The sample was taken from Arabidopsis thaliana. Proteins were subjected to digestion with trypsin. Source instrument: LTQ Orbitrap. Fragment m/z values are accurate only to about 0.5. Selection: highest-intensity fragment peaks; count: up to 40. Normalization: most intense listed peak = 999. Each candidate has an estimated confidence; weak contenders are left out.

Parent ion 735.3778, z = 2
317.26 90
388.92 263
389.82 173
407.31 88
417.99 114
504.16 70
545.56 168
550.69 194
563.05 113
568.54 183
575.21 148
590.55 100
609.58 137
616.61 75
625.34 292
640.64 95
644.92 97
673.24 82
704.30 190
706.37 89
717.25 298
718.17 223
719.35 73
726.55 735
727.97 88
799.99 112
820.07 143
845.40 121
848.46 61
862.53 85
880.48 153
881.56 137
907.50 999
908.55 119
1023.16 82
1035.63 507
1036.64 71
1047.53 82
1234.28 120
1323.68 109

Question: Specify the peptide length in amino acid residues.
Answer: 14 residues.

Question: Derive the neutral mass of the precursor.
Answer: The m/z less the proton mass (1.00728), all multiplied by 2, is 1468.741 Da.

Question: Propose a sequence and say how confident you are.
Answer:
1) YGTLKSDDATTVAK (prob. 99%)

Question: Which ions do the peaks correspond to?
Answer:
317.26,y_3
407.31,a_4
575.21,y_11²⁺
590.55,y_6
616.61,y_12-H2O²⁺
625.34,y_12²⁺
726.55,precursor-H2O²⁺
862.53,b_8-H2O
880.48,b_8
907.50,y_9
908.55,y_9 isotope
1035.63,y_10
1036.64,y_10 isotope
1323.68,b_13